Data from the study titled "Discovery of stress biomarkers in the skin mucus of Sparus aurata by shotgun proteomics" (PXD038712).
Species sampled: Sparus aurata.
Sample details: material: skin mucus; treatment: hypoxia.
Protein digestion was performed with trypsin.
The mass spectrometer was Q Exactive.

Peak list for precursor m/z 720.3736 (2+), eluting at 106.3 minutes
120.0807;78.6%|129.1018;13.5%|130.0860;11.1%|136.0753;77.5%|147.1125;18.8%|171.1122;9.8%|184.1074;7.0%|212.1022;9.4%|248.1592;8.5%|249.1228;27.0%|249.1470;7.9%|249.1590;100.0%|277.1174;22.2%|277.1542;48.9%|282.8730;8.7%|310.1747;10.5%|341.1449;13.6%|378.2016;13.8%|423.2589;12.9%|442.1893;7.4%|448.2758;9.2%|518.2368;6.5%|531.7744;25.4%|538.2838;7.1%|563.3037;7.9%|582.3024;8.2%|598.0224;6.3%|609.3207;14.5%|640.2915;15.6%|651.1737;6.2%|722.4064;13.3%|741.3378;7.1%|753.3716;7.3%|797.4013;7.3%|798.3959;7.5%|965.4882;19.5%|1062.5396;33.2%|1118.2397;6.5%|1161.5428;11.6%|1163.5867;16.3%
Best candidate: YITPNELADLYK, probability 99%
Chemical formula: C67H102N14O21; Calculated monoisotopic mass: 1438.7344 Da; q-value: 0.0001; Protein: phosphopyruvate hydratase (eno1b, A0A671XLB5); Taxon: Sparus aurata; Measured neutral mass: 1438.733 Da
Peaks accounted for: 249.1590: a2 | 136.0753: Y immonium | 277.1542: b2 | 1062.5396: y9 | 531.7744: y9²⁺ | 965.4882: y8 | 147.1125: y1 | 1163.5867: y10 | 640.2915: int(PNELAD) | 609.3207: y5 | 378.2016: b3 | 341.1449: int(PNE) | 129.1018: y1-H2O | 722.4064: y6 | 423.2589: y3 | 130.0860: y1-NH3 | 310.1747: y2 | 212.1022: int(PN) | 582.3024: y10²⁺ | 442.1893: int(TPNE) | 538.2838: y4 | 184.1074: int(PN-CO)